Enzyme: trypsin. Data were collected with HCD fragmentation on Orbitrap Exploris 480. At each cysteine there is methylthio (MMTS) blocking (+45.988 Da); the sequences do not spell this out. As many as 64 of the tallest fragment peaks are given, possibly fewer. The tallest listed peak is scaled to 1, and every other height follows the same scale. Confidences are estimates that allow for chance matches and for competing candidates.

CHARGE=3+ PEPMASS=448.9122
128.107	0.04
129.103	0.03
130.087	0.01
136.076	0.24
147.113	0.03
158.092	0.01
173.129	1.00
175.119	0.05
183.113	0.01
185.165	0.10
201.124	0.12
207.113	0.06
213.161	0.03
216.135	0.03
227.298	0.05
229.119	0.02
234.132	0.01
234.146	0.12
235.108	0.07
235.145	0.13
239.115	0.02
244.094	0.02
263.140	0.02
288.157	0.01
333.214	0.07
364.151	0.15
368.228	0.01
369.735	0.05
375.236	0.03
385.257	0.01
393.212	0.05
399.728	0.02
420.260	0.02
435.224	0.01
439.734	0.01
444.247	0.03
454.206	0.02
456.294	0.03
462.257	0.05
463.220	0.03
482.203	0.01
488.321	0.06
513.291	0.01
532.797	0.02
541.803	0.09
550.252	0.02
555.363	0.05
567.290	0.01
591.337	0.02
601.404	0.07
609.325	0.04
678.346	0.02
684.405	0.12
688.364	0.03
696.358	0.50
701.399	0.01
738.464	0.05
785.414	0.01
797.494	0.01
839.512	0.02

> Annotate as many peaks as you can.
- 136.08: imm(Y)
- 158.09: y1-NH3
- 175.12: y1
- 235.15: a2
- 244.09: GGE internal
- 263.14: b2
- 369.74: y6(2+)
- 375.24: y3
- 420.26: y7(2+)
- 488.32: y4
- 513.29: y9(2+)
- 532.80: y10-H2O(2+)
- 541.80: y10(2+)
- 591.34: y11(2+)
- 601.40: y5
- 738.46: y6
- 839.51: y7

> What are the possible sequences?
YVGGETHIISIR
Conf.: 99%
Alternatives: none found

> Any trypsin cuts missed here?
No.